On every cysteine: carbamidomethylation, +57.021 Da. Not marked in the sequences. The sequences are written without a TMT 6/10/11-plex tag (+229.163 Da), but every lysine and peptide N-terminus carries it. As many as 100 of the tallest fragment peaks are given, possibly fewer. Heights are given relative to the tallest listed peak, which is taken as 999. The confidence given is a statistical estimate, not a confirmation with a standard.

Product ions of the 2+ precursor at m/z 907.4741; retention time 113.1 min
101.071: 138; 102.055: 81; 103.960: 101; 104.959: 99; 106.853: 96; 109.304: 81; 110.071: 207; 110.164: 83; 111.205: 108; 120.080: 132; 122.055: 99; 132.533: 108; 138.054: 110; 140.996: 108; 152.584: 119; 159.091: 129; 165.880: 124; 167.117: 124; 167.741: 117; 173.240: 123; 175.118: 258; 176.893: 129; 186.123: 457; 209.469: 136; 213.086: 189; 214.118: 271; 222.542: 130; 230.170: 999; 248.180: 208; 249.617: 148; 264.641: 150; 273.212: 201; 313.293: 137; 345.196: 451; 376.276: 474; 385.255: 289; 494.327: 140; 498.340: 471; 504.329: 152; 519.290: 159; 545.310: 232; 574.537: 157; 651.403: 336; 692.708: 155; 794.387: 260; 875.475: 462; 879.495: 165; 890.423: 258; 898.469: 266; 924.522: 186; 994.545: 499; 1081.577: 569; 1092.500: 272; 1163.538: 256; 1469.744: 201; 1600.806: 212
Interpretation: DLSSEEMAAFQK
Assignment confidence: secure, 99%
Lower-ranked matches: none in contention
Modified residues: only the fixed ones; Explained intensity: 36%; Protein: Large ribosomal subunit protein uL11m (MRPL11, A0ABI8AS11); Observed mass: 1812.934 Da; Order not fixed by the main ion series: L2-S3, S4-E6, M7-A8
What each peak is:
376.276	y1 +K
504.329	y2 +Q
651.403	y3 +F
924.522	y6 +MAA
1469.744	y11
345.196	b1 +D
545.310	b3 +LS
890.423	b6 +SEE
1092.500	b8 +MA
1163.538	b9 +A
898.469	p-18^2
101.071	Imm-Q
102.055	Imm-E
120.080	Imm-F
230.170	intact tag

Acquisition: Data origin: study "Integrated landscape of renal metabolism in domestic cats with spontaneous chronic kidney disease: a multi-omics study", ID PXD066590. Origin (species): Felis catus. Recorded for this sample: material: kidney cortex. The proteins had been digested by trypsin. Tandem mass spectra were obtained on Orbitrap Fusion Lumos.